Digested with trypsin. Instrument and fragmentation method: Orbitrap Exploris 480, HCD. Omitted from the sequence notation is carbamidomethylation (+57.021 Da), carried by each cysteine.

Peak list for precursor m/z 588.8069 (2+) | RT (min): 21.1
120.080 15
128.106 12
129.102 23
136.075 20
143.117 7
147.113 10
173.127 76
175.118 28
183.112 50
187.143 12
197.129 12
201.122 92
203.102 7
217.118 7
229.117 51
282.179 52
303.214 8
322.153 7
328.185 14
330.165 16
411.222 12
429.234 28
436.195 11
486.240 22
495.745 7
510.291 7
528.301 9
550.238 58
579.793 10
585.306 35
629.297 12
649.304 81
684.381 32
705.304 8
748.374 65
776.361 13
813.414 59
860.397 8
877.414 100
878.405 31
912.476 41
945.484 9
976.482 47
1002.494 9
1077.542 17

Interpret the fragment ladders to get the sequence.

Neutral mass 1175.599 Da (precursor m/z 588.8069, 2+).

y ions in order from the C-terminus, measured from water plus a proton (19.018):
y1 175.118: +156.100 = R
y2 322.153: +147.035 = M(+15.99)
y3 436.195: +114.042 = N
y4 550.238: +114.043 = N
y5 649.304: +99.066 = V
y6 748.374: +99.070 = V
y7 877.414: +129.040 = E
y8 976.482: +99.068 = V
End of the y ladder to MH+: 200.12 = a gap (could be L/I + S, or T + V, in either order)

b ladder from the N-terminus, baseline proton = 1.007:
b2 201.122: +200.115 = a gap (could be L/I + S, or T + V, in either order)
b4 429.234: +228.112 = a gap (could be D + L/I, or E + V, or M + P, in either order)
b5 528.301: +99.067 = V
b 1002.494: +474.193 = an unresolved gap
Going from the last b ion to the whole peptide (MH+ minus water): 156.10 = R

Together the steps give <200.115>VEVVNNM[+15.9949]R, with each open stretch written as its mass.

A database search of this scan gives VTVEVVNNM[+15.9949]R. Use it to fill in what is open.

200.115 = VT (calculated 200.116)
Its calculated mass is 1175.597 Da, and the precursor gives 1175.599.

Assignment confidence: very high, 99%
Ion assignments: {"a2": 173.127, "y1": 175.118, "b2-H2O": 183.112, "b2": 201.122, "internal-VE": 229.117, "b3-H2O": 282.179, "y2": 322.153, "internal-VEV": 328.185, "internal-TVE": 330.165, "b4-H2O": 411.222, "b4": 429.234, "y3": 436.195, "y4-CH4SO": 486.240, "b5-H2O": 510.291, "b5": 528.301, "y4": 550.238, "precursor-H2O++": 579.793, "y5-CH4SO": 585.306, "y5": 649.304, "y6": 748.374, "y7-CH4SO": 813.414, "y7-NH3": 860.397, "y7": 877.414, "y8": 976.482, "b9": 1002.494}